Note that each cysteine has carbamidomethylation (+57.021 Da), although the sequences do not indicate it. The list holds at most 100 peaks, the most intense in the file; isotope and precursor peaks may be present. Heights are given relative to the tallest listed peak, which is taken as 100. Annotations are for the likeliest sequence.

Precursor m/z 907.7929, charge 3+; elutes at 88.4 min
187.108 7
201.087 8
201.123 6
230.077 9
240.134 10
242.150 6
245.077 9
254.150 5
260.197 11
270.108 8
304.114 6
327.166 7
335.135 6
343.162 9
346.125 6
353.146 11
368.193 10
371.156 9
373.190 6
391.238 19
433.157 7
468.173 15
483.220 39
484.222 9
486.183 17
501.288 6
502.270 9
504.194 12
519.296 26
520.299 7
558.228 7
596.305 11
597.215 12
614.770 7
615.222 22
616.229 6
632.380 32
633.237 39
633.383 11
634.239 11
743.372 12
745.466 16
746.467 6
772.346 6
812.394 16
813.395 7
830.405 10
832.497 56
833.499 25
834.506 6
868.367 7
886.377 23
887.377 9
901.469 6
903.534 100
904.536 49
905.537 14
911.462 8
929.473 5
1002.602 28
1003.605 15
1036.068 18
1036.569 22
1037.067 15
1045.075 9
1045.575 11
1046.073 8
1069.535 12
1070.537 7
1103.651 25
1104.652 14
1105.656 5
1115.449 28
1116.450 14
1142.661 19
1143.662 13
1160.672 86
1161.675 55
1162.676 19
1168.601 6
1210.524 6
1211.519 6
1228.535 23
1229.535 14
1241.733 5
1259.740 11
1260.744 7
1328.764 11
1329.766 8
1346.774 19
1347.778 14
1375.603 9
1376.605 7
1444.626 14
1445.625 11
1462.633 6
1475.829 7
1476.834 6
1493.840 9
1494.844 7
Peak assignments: y2 +LK 260.197; y3 +M 391.238; y4 +Q 519.296; y5 +L 632.380; y6 +I 745.466; y7 +S 832.497; y8 +A 903.534; y9 +V 1002.602; y10 +T 1103.651; y11 +G 1160.672; y12 +V 1259.740; y13 +S 1346.774; y14 +F 1493.840; y20++ 1045.075; b2 +EA 201.087; b5 +STD 504.194; b6 +E 633.237; b9 +PGV 886.377; b11 +ND 1115.449; b12 +L 1228.535; b13 +F 1375.603; b14 +S 1462.633; y4-H2O 501.288; y4-NH3 502.270; y11-H2O 1142.661; y12-H2O 1241.733; y13-H2O 1328.764; y14-H2O 1475.829; y20-H2O++ 1036.068; b3-H2O 270.108; b4-H2O 371.156; b5-H2O 486.183; b6-H2O 615.222; b9-H2O 868.367; b12-H2O 1210.524; b14-H2O 1444.626; internal SV 187.108; internal TV 201.123; internal ND 230.077; internal LQ 242.150; internal DE 245.077; internal PGV 254.150; internal STD 304.114; internal NDL 343.162; internal TDE 346.125; internal PGVN 368.193; internal LQM 373.190; internal STDE 433.157; internal PGVND 483.220; internal PGVNDL 596.305; internal PGVND 13C 484.222; y4 13C 520.299; b6-H2O 13C 616.229; y5 13C 633.383; b6 13C 634.239; y6 13C 746.467; y7 13C 833.499; y7 13C2 834.506; b9 13C 887.377; y8 13C 904.536; y8 13C2 905.537; y9 13C 1003.605; y20-H2O++ 13C 1036.569; y20-H2O++ 13C2 1037.067; y20++ 13C 1045.575; y20++ 13C2 1046.073; y10 13C 1104.652; y10 13C2 1105.656; b11 13C 1116.450; y11-H2O 13C 1143.662; y11 13C 1161.675; y11 13C2 1162.676; b12-H2O 13C 1211.519; b12 13C 1229.535; y12 13C 1260.744; y13-H2O 13C 1329.766; y13 13C 1347.778; b13 13C 1376.605; b14-H2O 13C 1445.625; y14-H2O 13C 1476.834; y14 13C 1494.844
Top hit: EASTDEPGVNDLFSVGTVASILQMLK
Confidence: secure
Could also be: -
Mods: none
Molecular formula: C118H193N29O42S
Theoretical neutral mass: 2720.3579 Da
Mass error: -0.4 ppm
Backbone bonds with an ion: 18 of 25
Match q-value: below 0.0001
Species: Photorhabdus laumondii
Precursor neutral mass: 2720.357 Da
Order not fixed by the main ion series: E1-A2, S3-D5, P7-V9, N10-D11, L25-K26

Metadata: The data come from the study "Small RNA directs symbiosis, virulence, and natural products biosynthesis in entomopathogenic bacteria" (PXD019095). This sample is of Photorhabdus laumondii origin. Digestion enzyme: trypsin. Instrument | Q Exactive.